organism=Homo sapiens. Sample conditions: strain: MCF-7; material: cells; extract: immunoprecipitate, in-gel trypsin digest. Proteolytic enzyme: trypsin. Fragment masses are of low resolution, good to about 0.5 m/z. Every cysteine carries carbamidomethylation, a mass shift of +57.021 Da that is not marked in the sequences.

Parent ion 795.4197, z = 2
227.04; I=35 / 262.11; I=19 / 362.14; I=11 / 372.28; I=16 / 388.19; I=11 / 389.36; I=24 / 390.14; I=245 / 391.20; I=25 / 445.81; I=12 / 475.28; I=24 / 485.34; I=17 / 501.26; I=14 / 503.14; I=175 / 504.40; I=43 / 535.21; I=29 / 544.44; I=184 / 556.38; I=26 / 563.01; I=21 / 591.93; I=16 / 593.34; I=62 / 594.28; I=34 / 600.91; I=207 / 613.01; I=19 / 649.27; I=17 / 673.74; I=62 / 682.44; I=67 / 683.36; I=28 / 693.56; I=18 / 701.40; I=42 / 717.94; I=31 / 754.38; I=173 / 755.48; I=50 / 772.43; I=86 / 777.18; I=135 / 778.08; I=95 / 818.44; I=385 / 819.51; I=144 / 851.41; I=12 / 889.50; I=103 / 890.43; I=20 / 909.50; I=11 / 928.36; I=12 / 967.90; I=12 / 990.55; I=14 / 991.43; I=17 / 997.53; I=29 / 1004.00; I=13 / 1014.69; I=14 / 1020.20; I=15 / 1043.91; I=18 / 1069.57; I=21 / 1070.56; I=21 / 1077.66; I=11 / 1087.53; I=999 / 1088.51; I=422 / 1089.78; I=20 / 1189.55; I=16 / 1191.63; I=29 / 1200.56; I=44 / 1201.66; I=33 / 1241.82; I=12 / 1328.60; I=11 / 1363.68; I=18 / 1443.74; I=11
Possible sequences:
1. (ac)-LAYLPTAPQPFSSR | 0.80
Measured neutral mass: 1588.825 Da
Peaks accounted for: 262.11 [y2], 593.34 [y5], 818.44 [y7], 889.50 [y8], 1087.53 [y10], 544.44 [y10++], 1200.56 [y11], 600.91 [y11++], 682.44 [y12++], 717.94 [y13++], 227.04 [b2], 390.14 [b3], 503.14 [b4], 701.40 [b6], 772.43 [b7], 997.53 [b9], 1069.57 [y10-H2O], 754.38 [b7-H2O], 475.28 [a4], 391.20 [b3 13C], 755.48 [b7-H2O 13C], 819.51 [y7 13C], 890.43 [y8 13C], 1088.51 [y10 13C], 1201.66 [y11 13C]